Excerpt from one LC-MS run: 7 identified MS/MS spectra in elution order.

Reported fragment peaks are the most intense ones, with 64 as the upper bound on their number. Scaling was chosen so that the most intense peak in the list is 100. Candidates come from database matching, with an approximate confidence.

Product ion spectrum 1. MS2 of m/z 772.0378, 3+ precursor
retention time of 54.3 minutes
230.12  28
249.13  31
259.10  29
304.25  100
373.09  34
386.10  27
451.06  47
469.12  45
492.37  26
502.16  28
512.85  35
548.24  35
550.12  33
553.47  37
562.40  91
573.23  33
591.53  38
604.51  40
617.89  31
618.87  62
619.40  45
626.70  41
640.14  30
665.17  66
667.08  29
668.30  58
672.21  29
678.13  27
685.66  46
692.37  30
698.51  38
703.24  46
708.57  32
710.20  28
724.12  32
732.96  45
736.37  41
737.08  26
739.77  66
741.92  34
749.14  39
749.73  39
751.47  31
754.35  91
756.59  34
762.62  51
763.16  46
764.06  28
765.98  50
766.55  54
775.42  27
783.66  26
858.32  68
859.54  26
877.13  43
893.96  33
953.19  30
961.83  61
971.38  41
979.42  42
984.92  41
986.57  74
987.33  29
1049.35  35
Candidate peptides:
* ARLDSAEDQHLVEMEDTLNK, 90%
Mods: none | Chemical formula: C95H156N28O37S | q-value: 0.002 | Protein's organism: Mus musculus
Peak assignments:
230.12  28 (?)
249.13  31 (?)
259.10  29 (?)
304.25  100 (?)
373.09  34 (?)
386.10  27 (?)
451.06  47 (?)
469.12  45 (?)
492.37  26 (?)
502.16  28 (?)
512.85  35 (?)
548.24  35 (?)
550.12  33 (?)
553.47  37 (?)
562.40  91 (b10++)
573.23  33 (?)
591.53  38 (y15+++)
604.51  40 (?)
617.89  31 (?)
618.87  62 (b11++)
619.40  45 (?)
626.70  41 (?)
640.14  30 (?)
665.17  66 (y11++)
667.08  29 (?)
668.30  58 (b12++)
672.21  29 (?)
678.13  27 (?)
685.66  46 (?)
692.37  30 (?)
698.51  38 (?)
703.24  46 (?)
708.57  32 (?)
710.20  28 (?)
724.12  32 (?)
732.96  45 (b13++)
736.37  41 (?)
737.08  26 (?)
739.77  66 (?)
741.92  34 (?)
749.14  39 (?)
749.73  39 (?)
751.47  31 (?)
754.35  91 (?)
756.59  34 (?)
762.62  51 (?)
763.16  46 (?)
764.06  28 (?)
765.98  50 (?)
766.55  54 (?)
775.42  27 (?)
783.66  26 (?)
858.32  68 (b8)
859.54  26 (?)
877.13  43 (?)
893.96  33 (?)
953.19  30 (?)
961.83  61 (?)
971.38  41 (b17++)
979.42  42 (y8)
984.92  41 (?)
986.57  74 (b9)
987.33  29 (?)
1049.35  35 (?)

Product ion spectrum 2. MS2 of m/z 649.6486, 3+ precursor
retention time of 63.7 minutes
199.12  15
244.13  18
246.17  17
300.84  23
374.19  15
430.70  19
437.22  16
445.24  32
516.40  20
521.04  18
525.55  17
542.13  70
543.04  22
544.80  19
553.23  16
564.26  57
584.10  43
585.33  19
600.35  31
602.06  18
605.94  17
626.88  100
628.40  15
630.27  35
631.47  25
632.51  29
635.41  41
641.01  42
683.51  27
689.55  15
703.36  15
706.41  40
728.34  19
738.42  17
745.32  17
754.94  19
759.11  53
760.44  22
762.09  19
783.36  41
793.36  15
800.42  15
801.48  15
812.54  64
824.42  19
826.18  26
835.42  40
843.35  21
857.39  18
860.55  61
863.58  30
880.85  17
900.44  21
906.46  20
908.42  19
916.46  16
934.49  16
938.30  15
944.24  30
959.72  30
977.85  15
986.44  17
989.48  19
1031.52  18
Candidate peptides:
* QANVSEVMGPVEAAPEYR, 90%
Mods: none | Chemical formula: C83H131N23O29S | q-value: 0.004 | Protein's organism: Mus musculus
Peak assignments:
199.12  15 (?)
244.13  18 (?)
246.17  17 (?)
300.84  23 (?)
374.19  15 (?)
430.70  19 (?)
437.22  16 (?)
445.24  32 (?)
516.40  20 (y9++)
521.04  18 (?)
525.55  17 (?)
542.13  70 (?)
543.04  22 (?)
544.80  19 (y10++)
553.23  16 (?)
564.26  57 (y4)
584.10  43 (?)
585.33  19 (?)
600.35  31 (?)
602.06  18 (?)
605.94  17 (?)
626.88  100 (?)
628.40  15 (?)
630.27  35 (?)
631.47  25 (?)
632.51  29 (?)
635.41  41 (y5)
641.01  42 (?)
683.51  27 (b14-H2O++)
689.55  15 (?)
703.36  15 (?)
706.41  40 (y6)
728.34  19 (b7)
738.42  17 (?)
745.32  17 (?)
754.94  19 (?)
759.11  53 (?)
760.44  22 (?)
762.09  19 (?)
783.36  41 (?)
793.36  15 (?)
800.42  15 (?)
801.48  15 (?)
812.54  64 (?)
824.42  19 (?)
826.18  26 (?)
835.42  40 (y7)
843.35  21 (?)
857.39  18 (?)
860.55  61 (?)
863.58  30 (?)
880.85  17 (?)
900.44  21 (?)
906.46  20 (?)
908.42  19 (?)
916.46  16 (b9)
934.49  16 (y8)
938.30  15 (?)
944.24  30 (?)
959.72  30 (?)
977.85  15 (?)
986.44  17 (?)
989.48  19 (?)
1031.52  18 (y9)

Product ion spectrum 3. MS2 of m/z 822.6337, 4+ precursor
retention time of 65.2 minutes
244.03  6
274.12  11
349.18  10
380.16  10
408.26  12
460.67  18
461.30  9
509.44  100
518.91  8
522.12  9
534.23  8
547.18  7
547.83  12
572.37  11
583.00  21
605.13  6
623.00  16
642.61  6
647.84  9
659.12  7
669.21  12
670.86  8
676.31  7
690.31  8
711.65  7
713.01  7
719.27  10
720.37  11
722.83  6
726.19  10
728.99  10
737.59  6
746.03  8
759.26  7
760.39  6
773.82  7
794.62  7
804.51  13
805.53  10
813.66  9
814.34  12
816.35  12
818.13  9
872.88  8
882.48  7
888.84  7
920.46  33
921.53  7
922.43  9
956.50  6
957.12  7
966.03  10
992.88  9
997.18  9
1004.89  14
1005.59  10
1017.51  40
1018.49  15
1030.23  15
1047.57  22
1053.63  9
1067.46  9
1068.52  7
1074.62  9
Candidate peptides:
* [Acetyl]-SDYNTGGPPPGPPPPAGGGGGAAGAGGGPPPGPPGAGDR, 90%
Mods: acetylation on the N-terminus | Chemical formula: C141H207N43O49 | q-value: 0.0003 | Protein's organism: Mus musculus
Peak assignments:
244.03  6 (?)
274.12  11 (?)
349.18  10 (?)
380.16  10 (a3)
408.26  12 (b3)
460.67  18 (?)
461.30  9 (?)
509.44  100 (y11++)
518.91  8 (?)
522.12  9 (b4)
534.23  8 (?)
547.18  7 (?)
547.83  12 (?)
572.37  11 (y6)
583.00  21 (?)
605.13  6 (b5-H2O)
623.00  16 (?)
642.61  6 (?)
647.84  9 (?)
659.12  7 (?)
669.21  12 (y7)
670.86  8 (?)
676.31  7 (?)
690.31  8 (?)
711.65  7 (?)
713.01  7 (?)
719.27  10 (b7-H2O)
720.37  11 (?)
722.83  6 (?)
726.19  10 (y8)
728.99  10 (?)
737.59  6 (?)
746.03  8 (?)
759.26  7 (?)
760.39  6 (?)
773.82  7 (?)
794.62  7 (?)
804.51  13 (?)
805.53  10 (?)
813.66  9 (?)
814.34  12 (?)
816.35  12 (b8-H2O)
818.13  9 (prec-H2O++++)
872.88  8 (y23++)
882.48  7 (?)
888.84  7 (?)
920.46  33 (y10)
921.53  7 (y10 iso1)
922.43  9 (?)
956.50  6 (y25++)
957.12  7 (?)
966.03  10 (?)
992.88  9 (?)
997.18  9 (?)
1004.89  14 (y26++)
1005.59  10 (?)
1017.51  40 (y11)
1018.49  15 (y11 iso1)
1030.23  15 (?)
1047.57  22 (?)
1053.63  9 (y27++)
1067.46  9 (b11-H2O)
1068.52  7 (?)
1074.62  9 (y12)

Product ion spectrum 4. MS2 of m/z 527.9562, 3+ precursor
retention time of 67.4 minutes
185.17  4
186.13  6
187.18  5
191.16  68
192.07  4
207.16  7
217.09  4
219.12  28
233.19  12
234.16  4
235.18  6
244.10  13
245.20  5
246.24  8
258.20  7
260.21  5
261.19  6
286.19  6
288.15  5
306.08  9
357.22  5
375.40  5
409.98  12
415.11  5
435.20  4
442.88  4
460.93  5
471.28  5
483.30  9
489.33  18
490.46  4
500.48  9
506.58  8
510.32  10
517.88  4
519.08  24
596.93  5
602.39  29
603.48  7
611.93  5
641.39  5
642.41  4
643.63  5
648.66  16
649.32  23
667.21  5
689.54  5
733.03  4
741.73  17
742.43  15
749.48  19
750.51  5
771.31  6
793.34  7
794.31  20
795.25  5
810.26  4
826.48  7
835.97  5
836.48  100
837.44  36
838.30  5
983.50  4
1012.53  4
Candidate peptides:
* VWGQVWHSIQTLK, 99%
Mods: none | Chemical formula: C75H112N20O18 | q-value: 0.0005 | Protein's organism: Mus musculus
Peak assignments:
185.17  4 (?)
186.13  6 (?)
187.18  5 (?)
191.16  68 (?)
192.07  4 (?)
207.16  7 (?)
217.09  4 (?)
219.12  28 (?)
233.19  12 (?)
234.16  4 (?)
235.18  6 (?)
244.10  13 (?)
245.20  5 (?)
246.24  8 (?)
258.20  7 (a2)
260.21  5 (y2)
261.19  6 (?)
286.19  6 (b2)
288.15  5 (?)
306.08  9 (?)
357.22  5 (?)
375.40  5 (?)
409.98  12 (?)
415.11  5 (?)
435.20  4 (?)
442.88  4 (?)
460.93  5 (?)
471.28  5 (?)
483.30  9 (?)
489.33  18 (y4)
490.46  4 (y4 iso1)
500.48  9 (?)
506.58  8 (y8++)
510.32  10 (?)
517.88  4 (?)
519.08  24 (?)
596.93  5 (?)
602.39  29 (y5)
603.48  7 (y5 iso1)
611.93  5 (?)
641.39  5 (?)
642.41  4 (?)
643.63  5 (?)
648.66  16 (?)
649.32  23 (y11++)
667.21  5 (?)
689.54  5 (y6)
733.03  4 (?)
741.73  17 (y12++)
742.43  15 (?)
749.48  19 (?)
750.51  5 (?)
771.31  6 (?)
793.34  7 (?)
794.31  20 (?)
795.25  5 (?)
810.26  4 (?)
826.48  7 (y7)
835.97  5 (?)
836.48  100 (?)
837.44  36 (?)
838.30  5 (?)
983.50  4 (?)
1012.53  4 (y8)

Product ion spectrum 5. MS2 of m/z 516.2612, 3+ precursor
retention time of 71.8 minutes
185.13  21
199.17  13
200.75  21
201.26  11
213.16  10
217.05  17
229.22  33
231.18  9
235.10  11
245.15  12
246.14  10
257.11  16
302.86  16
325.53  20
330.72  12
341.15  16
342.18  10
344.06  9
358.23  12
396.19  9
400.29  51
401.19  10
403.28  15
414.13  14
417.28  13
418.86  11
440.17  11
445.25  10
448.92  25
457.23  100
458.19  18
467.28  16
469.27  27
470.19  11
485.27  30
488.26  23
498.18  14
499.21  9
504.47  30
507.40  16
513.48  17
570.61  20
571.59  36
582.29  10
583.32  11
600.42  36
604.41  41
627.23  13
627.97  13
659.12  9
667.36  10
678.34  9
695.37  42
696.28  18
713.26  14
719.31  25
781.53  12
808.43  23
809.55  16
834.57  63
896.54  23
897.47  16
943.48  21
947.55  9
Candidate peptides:
* LVQQMLDDFGPQR, 99%
Mods: none | Chemical formula: C67H107N19O21S | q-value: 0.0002 | Protein's organism: Mus musculus
Peak assignments:
185.13  21 (a2)
199.17  13 (?)
200.75  21 (?)
201.26  11 (?)
213.16  10 (b2)
217.05  17 (?)
229.22  33 (y4++)
231.18  9 (?)
235.10  11 (?)
245.15  12 (?)
246.14  10 (?)
257.11  16 (?)
302.86  16 (?)
325.53  20 (?)
330.72  12 (?)
341.15  16 (b3)
342.18  10 (?)
344.06  9 (?)
358.23  12 (?)
396.19  9 (?)
400.29  51 (y3)
401.19  10 (y3 iso1)
403.28  15 (?)
414.13  14 (?)
417.28  13 (?)
418.86  11 (?)
440.17  11 (?)
445.25  10 (?)
448.92  25 (?)
457.23  100 (y4)
458.19  18 (y4 iso1)
467.28  16 (?)
469.27  27 (b4)
470.19  11 (b4 iso1)
485.27  30 (?)
488.26  23 (?)
498.18  14 (?)
499.21  9 (?)
504.47  30 (?)
507.40  16 (?)
513.48  17 (?)
570.61  20 (?)
571.59  36 (?)
582.29  10 (b5-H2O)
583.32  11 (b5-NH3)
600.42  36 (b5)
604.41  41 (y5)
627.23  13 (?)
627.97  13 (?)
659.12  9 (?)
667.36  10 (?)
678.34  9 (?)
695.37  42 (?)
696.28  18 (?)
713.26  14 (?)
719.31  25 (y6)
781.53  12 (?)
808.43  23 (?)
809.55  16 (?)
834.57  63 (y7)
896.54  23 (?)
897.47  16 (?)
943.48  21 (b8)
947.55  9 (y8)

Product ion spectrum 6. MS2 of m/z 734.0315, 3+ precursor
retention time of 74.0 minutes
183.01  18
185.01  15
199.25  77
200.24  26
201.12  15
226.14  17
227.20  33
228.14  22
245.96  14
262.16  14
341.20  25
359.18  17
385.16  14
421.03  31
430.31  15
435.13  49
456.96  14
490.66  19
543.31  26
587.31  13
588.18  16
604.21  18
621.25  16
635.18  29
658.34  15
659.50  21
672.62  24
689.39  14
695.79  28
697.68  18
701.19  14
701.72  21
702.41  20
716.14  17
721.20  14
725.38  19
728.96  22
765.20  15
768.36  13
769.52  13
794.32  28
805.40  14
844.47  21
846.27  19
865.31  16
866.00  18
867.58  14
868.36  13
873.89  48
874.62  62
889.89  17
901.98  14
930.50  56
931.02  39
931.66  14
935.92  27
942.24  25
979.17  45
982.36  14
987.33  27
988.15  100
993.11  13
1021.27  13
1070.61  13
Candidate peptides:
* IINLC[Carbamidomethyl]ENSDQAHFDLALAR, 99%
Mods: carbamidomethylation on C5 | Chemical formula: C94H150N28O31S | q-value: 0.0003 | Protein's organism: Mus musculus
Peak assignments:
183.01  18 (?)
185.01  15 (?)
199.25  77 (a2)
200.24  26 (?)
201.12  15 (?)
226.14  17 (?)
227.20  33 (b2)
228.14  22 (?)
245.96  14 (y2)
262.16  14 (?)
341.20  25 (b3)
359.18  17 (y3)
385.16  14 (?)
421.03  31 (?)
430.31  15 (y4)
435.13  49 (?)
456.96  14 (?)
490.66  19 (?)
543.31  26 (y5)
587.31  13 (?)
588.18  16 (?)
604.21  18 (?)
621.25  16 (?)
635.18  29 (?)
658.34  15 (y6)
659.50  21 (?)
672.62  24 (y12++)
689.39  14 (b12-H2O++)
695.79  28 (?)
697.68  18 (?)
701.19  14 (?)
701.72  21 (?)
702.41  20 (?)
716.14  17 (?)
721.20  14 (?)
725.38  19 (b6-H2O)
728.96  22 (?)
765.20  15 (?)
768.36  13 (?)
769.52  13 (?)
794.32  28 (y14++)
805.40  14 (y7)
844.47  21 (?)
846.27  19 (?)
865.31  16 (?)
866.00  18 (?)
867.58  14 (?)
868.36  13 (?)
873.89  48 (y15++)
874.62  62 (?)
889.89  17 (?)
901.98  14 (?)
930.50  56 (y16++)
931.02  39 (?)
931.66  14 (?)
935.92  27 (?)
942.24  25 (?)
979.17  45 (?)
982.36  14 (?)
987.33  27 (y17++)
988.15  100 (?)
993.11  13 (?)
1021.27  13 (?)
1070.61  13 (?)

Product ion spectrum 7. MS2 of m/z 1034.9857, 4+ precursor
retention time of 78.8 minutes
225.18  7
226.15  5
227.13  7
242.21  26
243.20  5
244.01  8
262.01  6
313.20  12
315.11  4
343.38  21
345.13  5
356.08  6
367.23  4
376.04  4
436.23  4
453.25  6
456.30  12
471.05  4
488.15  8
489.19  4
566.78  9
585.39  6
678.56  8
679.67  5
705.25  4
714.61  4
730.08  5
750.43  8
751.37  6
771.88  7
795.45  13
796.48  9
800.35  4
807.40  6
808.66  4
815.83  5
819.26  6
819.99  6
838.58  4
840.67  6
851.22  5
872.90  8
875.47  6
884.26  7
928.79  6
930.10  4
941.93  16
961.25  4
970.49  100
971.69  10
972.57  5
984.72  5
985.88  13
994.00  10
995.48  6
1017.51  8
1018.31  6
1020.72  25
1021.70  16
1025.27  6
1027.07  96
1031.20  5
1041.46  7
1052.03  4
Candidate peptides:
* LQAYLEDHAEEEANEEDVLGDETEEEEPKPIELPVK, 90%
Mods: none | Chemical formula: C178H274N42O71 | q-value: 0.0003 | Protein's organism: Mus musculus
Peak assignments:
225.18  7 (b2-NH3)
226.15  5 (?)
227.13  7 (?)
242.21  26 (b2)
243.20  5 (?)
244.01  8 (?)
262.01  6 (?)
313.20  12 (b3)
315.11  4 (?)
343.38  21 (y3)
345.13  5 (?)
356.08  6 (?)
367.23  4 (?)
376.04  4 (?)
436.23  4 (?)
453.25  6 (?)
456.30  12 (y4)
471.05  4 (?)
488.15  8 (?)
489.19  4 (?)
566.78  9 (?)
585.39  6 (y5)
678.56  8 (?)
679.67  5 (?)
705.25  4 (?)
714.61  4 (?)
730.08  5 (?)
750.43  8 (?)
751.37  6 (?)
771.88  7 (?)
795.45  13 (y7)
796.48  9 (y7 iso1)
800.35  4 (?)
807.40  6 (b14++)
808.66  4 (?)
815.83  5 (?)
819.26  6 (?)
819.99  6 (?)
838.58  4 (?)
840.67  6 (?)
851.22  5 (?)
872.90  8 (?)
875.47  6 (?)
884.26  7 (?)
928.79  6 (?)
930.10  4 (?)
941.93  16 (?)
961.25  4 (?)
970.49  100 (b8)
971.69  10 (?)
972.57  5 (?)
984.72  5 (?)
985.88  13 (?)
994.00  10 (b17++)
995.48  6 (?)
1017.51  8 (?)
1018.31  6 (?)
1020.72  25 (y9)
1021.70  16 (y9 iso1)
1025.27  6 (?)
1027.07  96 (?)
1031.20  5 (?)
1041.46  7 (b9)
1052.03  4 (?)

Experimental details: The specimen is from Mus musculus. Sample conditions: material: oncogene-expressing (E1A, HRas G12V) mouse embryonic fibroblasts; genotype: control shRNA (Renilla); medium: DMEM with 10% FBS. Digest: trypsin. Fragmentation: HCD; instrument: Orbitrap Eclipse. Fragment masses are of low resolution, good to about 0.5 m/z.